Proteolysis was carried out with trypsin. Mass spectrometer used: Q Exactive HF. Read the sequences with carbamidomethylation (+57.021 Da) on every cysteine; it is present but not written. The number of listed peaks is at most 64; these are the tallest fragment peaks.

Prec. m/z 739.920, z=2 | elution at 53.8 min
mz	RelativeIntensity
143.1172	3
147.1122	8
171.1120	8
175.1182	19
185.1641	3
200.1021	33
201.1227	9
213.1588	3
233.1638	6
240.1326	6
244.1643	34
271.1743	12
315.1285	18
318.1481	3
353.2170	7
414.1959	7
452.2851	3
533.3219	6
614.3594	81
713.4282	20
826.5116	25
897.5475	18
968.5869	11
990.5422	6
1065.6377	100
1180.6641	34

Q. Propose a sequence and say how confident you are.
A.
1. AGAVDPAALVPGTAIR | 0.99

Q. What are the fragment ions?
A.
m/z 1065.6377: y11
m/z 614.3594: y6
m/z 1180.6641: y12
m/z 200.1021: b3
m/z 826.5116: y8
m/z 713.4282: y7
m/z 175.1182: y1
m/z 897.5475: y9
m/z 271.1743: y2-NH3
m/z 968.5869: y10
m/z 171.1120: int. AV
m/z 414.1959: b5
m/z 353.2170: int. PAAL
m/z 533.3219: y11++
m/z 240.1326: int. PAA
m/z 185.1641: int. LV-CO
m/z 143.1172: int. AV-CO
m/z 452.2851: int. PAALV
m/z 213.1588: int. LV

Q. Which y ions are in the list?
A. y1, y6, y7, y8, y9, y10, y11 and y12.